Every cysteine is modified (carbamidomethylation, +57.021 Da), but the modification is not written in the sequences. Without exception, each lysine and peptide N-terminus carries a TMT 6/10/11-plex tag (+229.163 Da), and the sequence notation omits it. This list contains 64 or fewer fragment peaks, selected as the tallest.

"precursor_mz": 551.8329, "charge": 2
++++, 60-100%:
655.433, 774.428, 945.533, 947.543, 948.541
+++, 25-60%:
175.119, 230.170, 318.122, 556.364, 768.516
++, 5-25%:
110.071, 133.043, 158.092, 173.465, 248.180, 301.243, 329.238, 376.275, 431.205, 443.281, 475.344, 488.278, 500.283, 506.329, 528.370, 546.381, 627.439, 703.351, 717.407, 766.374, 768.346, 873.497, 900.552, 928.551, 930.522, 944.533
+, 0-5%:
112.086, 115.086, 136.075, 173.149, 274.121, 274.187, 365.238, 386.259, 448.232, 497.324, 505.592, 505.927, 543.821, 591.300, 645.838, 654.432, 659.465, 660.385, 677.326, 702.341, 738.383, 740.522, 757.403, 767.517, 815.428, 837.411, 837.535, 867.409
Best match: VGGLVLCR
Estimated confidence: confident, 99%
Mods: only the fixed ones
Elemental formula: C45[13C]4H88N13[15N]O12S
Bonds covered: 7 of 7
Source protein: Ribosomal protein S8-like protein (CTHT_0055170, G0SBX8)
Position in protein: 152-159
Organism: Chaetomium thermophilum
Measured neutral mass: 1101.651 Da
Assigned peaks: 112.086 (imm R-NH3); 133.043 (imm C(cam)); 158.092 (y1-NH3); 175.119 (y1); 230.170 (intact tag); 301.243 (a1); 318.122 (y2-NH3); 329.238 (b1); 386.259 (b2); 431.205 (y3-NH3); 443.281 (b3); 448.232 (y3); 528.370 (a4); 556.364 (b4); 627.439 (a5); 655.433 (b5); 660.385 (y5); 717.407 (y6); 740.522 (a6); 757.403 (y7-NH3); 768.516 (b6); 774.428 (y7); 900.552 (a7); 928.551 (b7)
Likely interfering peptide: FCGTAALSDPEVR [z=3] - 274.187 (y2); 500.283 (y4); 702.341 (y6); 766.374 (b5); 815.428 (y7); 837.411 (b6)

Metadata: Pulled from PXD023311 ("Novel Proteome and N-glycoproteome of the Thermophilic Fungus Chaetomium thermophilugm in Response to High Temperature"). Sample: Thermochaetoides thermophila. The protease used was trypsin. The peptide ions were fragmented by HCD; the mass spectrometer was Q Exactive Plus.